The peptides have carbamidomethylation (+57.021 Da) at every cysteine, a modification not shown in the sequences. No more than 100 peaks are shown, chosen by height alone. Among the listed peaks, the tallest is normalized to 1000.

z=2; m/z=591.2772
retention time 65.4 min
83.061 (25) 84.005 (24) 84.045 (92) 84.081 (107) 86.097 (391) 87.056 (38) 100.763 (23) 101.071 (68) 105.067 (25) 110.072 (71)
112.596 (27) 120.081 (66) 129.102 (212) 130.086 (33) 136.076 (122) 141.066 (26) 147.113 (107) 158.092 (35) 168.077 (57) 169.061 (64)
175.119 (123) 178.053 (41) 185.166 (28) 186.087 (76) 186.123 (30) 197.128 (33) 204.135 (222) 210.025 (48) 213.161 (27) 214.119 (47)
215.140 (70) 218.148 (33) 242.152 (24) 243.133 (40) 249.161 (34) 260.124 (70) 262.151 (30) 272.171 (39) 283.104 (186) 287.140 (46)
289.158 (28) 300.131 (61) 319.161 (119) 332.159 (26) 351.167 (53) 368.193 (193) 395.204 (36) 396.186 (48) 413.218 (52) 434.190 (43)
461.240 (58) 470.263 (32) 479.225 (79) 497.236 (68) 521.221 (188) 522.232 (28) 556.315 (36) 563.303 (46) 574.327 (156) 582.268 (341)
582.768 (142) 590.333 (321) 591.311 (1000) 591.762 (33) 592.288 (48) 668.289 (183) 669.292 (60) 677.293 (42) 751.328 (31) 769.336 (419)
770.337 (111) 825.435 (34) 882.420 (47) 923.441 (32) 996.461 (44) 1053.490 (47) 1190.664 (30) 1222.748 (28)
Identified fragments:
y1 +K	147.113
y2 +G	204.135
y3 +D	319.161
y4 +D	434.190
y5 +S	521.221
y6 +F	668.289
y7 +T	769.336
y8 +I	882.420
y9 +N	996.461
y10 +G	1053.490
b2 +QG	186.087
b3 +N	300.131
b4 +I	413.218
y1-H2O	129.102
y1-NH3	130.086
y2-H2O	186.123
y7-H2O	751.328
b2-H2O	168.077
b2-NH3	169.061
b3-NH3	283.104
b4-H2O	395.204
b4-NH3	396.186
b5-NH3	497.236
a1	101.071
a2	158.092
prec-H2O^2	582.268
internal IT-H2O	197.128
internal IT	215.140
imm(Q-NH3)	84.045
imm(K-NH3)	84.081
imm(L/I)	86.097
imm(N)	87.056
imm(F)	120.081
prec-H2O^2 13C	582.768
y6 13C	669.292
y7 13C	770.337
Best hit: QGNITFSDDGK
Confidence: very strong, 99%
Could also be: -
Mods: none; Bonds covered: 10 of 10; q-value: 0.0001; Neutral mass: 1180.540 Da; Order not fixed by the main ion series: none

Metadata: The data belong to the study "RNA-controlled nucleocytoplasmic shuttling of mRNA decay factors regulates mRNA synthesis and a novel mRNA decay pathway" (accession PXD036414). The sample comes from Saccharomyces cerevisiae. The sample: treatment: anti-FLAG pull-down (bait Xrn1-FLAG); extract: SDS-PAGE in-gel tryptic digest. The digesting enzyme was trypsin. Spectra from Q Exactive, fragmentation method HCD.